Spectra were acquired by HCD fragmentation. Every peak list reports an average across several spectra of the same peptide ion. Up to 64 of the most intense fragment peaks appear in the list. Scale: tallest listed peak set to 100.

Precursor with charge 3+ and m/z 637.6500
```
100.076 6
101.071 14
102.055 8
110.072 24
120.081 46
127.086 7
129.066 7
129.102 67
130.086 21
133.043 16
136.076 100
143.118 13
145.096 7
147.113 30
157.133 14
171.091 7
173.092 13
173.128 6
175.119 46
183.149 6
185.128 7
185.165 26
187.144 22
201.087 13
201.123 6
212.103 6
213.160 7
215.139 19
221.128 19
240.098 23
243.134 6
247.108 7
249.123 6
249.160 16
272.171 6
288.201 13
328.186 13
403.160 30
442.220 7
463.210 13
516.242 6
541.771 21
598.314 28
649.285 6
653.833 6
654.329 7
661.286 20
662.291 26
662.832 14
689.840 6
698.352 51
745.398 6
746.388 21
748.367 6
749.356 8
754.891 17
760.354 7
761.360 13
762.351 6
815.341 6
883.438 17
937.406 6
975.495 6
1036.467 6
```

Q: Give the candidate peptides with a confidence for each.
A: E[-18.0106]QYLAELAQHEQEGKR 99%

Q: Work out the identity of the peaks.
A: 101.071 immonium Q; 102.055 immonium E; 110.072 immonium H; 136.076 immonium Y; 157.133 internal LA-CO; 173.092 internal AE-CO; 175.119 y1; 185.128 internal LA; 201.087 internal AE; 212.103 a2; 215.139 internal EL-CO; 240.098 b2; 243.134 internal EL; 403.160 b3; 442.220 y7++; 516.242 b4; 541.771 y9++; 598.314 y10++; 653.833 y11-H2O++; 654.329 y11-NH3++; 662.832 y11++; 689.840 y12-NH3++; 698.352 y12++; 746.388 y6; 754.891 y13++; 883.438 y7

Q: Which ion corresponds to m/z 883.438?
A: At m/z 883.438: y7, corresponding to the last 7 residues (HEQEGKR), charge 1+.